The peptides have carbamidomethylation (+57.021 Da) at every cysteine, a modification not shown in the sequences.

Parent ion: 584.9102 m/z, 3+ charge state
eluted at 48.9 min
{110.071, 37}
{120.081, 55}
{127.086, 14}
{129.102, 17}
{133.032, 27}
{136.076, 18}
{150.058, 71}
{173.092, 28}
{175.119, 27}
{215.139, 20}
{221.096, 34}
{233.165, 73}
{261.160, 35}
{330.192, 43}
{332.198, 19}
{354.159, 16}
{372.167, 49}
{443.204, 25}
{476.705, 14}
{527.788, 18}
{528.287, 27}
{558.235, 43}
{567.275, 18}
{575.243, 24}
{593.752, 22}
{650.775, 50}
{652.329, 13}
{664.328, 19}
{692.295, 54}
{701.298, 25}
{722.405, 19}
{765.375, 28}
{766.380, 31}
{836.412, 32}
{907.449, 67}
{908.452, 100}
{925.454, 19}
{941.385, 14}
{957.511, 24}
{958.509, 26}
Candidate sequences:
* AYHAMSSTHEANTMAM | very strong, 99%
Modified residues: none; Molecular formula: C71H109N21O25S3; Calculated mass: 1751.7066 Da; Error: +1.3 ppm; Explained intensity: 34%; Protein's organism: Mycobacterium tuberculosis; Measured neutral mass: 1751.709 Da; Residues the ladder does not order: A1-H3, M5-E10
What each peak is: 150.058 y_1, 221.096 y_2, 372.167 b_3, 443.204 b_4, 558.235 b_10^2+, 593.752 b_11^2+, 650.775 b_12^2+, 701.298 b_13^2+, 354.159 b_3-H2O, 692.295 b_13-H2O^2+, 110.071 Imm-H, 136.076 Imm-Y

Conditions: The biological source of the sample is Mycobacterium tuberculosis H37Rv. Protein cleavage by trypsin. The instrument was Orbitrap Eclipse.